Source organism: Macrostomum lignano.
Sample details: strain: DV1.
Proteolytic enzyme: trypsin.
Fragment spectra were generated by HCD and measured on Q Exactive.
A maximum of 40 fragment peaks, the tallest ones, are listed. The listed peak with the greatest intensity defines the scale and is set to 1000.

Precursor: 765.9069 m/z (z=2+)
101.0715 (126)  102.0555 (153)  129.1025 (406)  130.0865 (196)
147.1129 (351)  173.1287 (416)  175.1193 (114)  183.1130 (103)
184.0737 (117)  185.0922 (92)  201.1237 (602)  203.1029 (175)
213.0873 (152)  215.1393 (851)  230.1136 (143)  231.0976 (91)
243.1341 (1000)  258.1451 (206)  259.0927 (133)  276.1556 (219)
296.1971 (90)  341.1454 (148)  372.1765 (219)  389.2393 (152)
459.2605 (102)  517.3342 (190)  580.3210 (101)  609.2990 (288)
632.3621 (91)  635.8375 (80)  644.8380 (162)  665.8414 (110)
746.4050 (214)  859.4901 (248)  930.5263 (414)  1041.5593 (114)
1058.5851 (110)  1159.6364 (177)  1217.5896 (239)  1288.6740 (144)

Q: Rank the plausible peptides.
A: LEETQALNDKLEK - near certain, 99%

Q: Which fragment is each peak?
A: 101.0715: imm. Q, 102.0555: imm. E, 129.1025: y1-H2O, 130.0865: y1-NH3, 147.1129: y1, 203.1029: int(ET-CO), 213.0873: int(ET-H2O), 215.1393: a2, 230.1136: int(TQ), 231.0976: int(ET), 243.1341: b2, 258.1451: y2-H2O, 259.0927: int(EE), 276.1556: y2, 372.1765: b3, 389.2393: y3, 517.3342: y4, 580.3210: y10++, 632.3621: y5, 635.8375: y11-H2O++, 644.8380: y11++, 746.4050: y6, 859.4901: y7, 930.5263: y8, 1041.5593: y9-NH3, 1058.5851: y9, 1159.6364: y10, 1288.6740: y11

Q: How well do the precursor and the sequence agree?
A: We calculate m/z 765.9041, so the error is +3.6 ppm.

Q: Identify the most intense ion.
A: That's b2 at m/z 243.1341, in other words the first 2 residues (LE), charge 1+.

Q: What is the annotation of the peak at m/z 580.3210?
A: m/z 580.3210 is due to y10++, that is, the last 10 residues (TQALNDKLEK), charge 2+.